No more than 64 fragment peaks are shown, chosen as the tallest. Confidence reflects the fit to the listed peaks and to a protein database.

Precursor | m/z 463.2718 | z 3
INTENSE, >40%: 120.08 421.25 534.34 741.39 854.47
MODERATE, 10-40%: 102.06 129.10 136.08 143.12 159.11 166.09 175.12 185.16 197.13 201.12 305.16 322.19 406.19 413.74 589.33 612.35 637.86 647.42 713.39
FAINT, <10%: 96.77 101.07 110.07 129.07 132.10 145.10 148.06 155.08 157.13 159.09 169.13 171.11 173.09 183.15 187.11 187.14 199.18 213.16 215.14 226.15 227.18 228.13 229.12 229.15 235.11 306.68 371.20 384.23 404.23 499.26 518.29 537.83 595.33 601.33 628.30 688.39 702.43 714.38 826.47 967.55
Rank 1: LNRLDEIIVFR, 99%
Mods: none | Elemental formula: C63H106N18O17 | Theoretical neutral mass: 1386.7983 Da | Mass error: -3.4 ppm | Share of listed intensity explained: 70% | Cleavages seen: 9 of 10 | Precursor neutral mass: 1386.794 Da | Specificity: one end was not made by the enzyme | Residues whose order the peaks leave open: L4-D5
Peak identities: 102.06 is immonium E, 120.08 is immonium F, 175.12 is y_1, 185.16 is internal IV-CO, 199.18 is internal II-CO, 201.12 is internal LD-CO, 213.16 is internal IV, 227.18 is internal II, 228.13 is b_2, 229.12 is internal LD, 305.16 is y_2-NH3, 306.68 is b_5²⁺, 322.19 is y_2, 371.20 is b_6²⁺, 384.23 is b_3, 404.23 is y_3-NH3, 421.25 is y_3, 499.26 is internal NRLD, 534.34 is y_4, 612.35 is b_5, 637.86 is y_10²⁺, 647.42 is y_5, 713.39 is a_6, 741.39 is b_6, 854.47 is b_7, 967.55 is b_8

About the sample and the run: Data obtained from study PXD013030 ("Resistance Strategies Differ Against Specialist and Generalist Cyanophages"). Experimental condition: organism: Synechococcus; treatment: cyanophage infection. The digest was prepared with trypsin. Setup: Q Exactive, HCD.